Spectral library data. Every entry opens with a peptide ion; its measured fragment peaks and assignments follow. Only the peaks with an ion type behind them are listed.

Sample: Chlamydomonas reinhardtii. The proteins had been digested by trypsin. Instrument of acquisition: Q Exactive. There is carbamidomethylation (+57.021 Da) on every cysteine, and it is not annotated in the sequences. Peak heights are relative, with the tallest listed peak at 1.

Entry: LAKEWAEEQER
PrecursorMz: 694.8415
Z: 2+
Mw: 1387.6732
MZ: [1388.6790, 947.4310, 603.2850, 602.7870, 761.3390, 442.2700, 690.2930, 638.3020, 1076.4520, 699.3930, 686.3360, 424.2560, 1275.5959, 296.1990, 672.2830, 628.3450, 1204.5551]
y: [1.000, 0.193, 0.149, 0.142, 0.135, 0.119, 0.107, 0.102, 0.076, 0.075, 0.069, 0.068, 0.064, 0.055, 0.036, 0.028, 0.026]
label: ["parent", "y7", "y9²⁺ iso1", "y9²⁺", "y6", "b4", "y5", "y10²⁺", "y8", "b6", "parent-NH3²⁺", "b4-H2O", "y10", "b3-NH3", "y5-H2O", "b5", "y9"]
Assignment confidence: confident, 99%

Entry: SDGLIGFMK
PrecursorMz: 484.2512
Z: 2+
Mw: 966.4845
MZ: [595.3280, 765.4330, 482.2420, 708.4150, 475.7400, 298.1660, 465.2190, 486.2570]
y: [1.000, 0.661, 0.272, 0.211, 0.093, 0.074, 0.066, 0.037]
label: ["y5", "y7", "y4", "y6", "parent-NH3²⁺", "y5²⁺", "y4-NH3", "b5"]
Assignment confidence: confident, 99%

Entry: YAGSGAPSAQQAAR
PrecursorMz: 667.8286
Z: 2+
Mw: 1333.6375
MZ: [1334.6450, 828.4280, 550.7740, 414.7210, 586.2990, 361.1540, 1100.5480, 489.2150, 1043.5050, 899.4700, 573.3200, 445.2570, 604.2780, 890.3920, 507.2180, 731.3710]
y: [1.000, 0.841, 0.216, 0.117, 0.096, 0.060, 0.058, 0.057, 0.037, 0.034, 0.033, 0.030, 0.029, 0.027, 0.026, 0.020]
label: ["parent", "y8", "y12²⁺", "y8²⁺", "y13²⁺", "b4-H2O", "y12", "b6-H2O", "y11", "y9", "y5", "y4", "b7", "b10", "b6", "y7"]
Assignment confidence: confident, 99%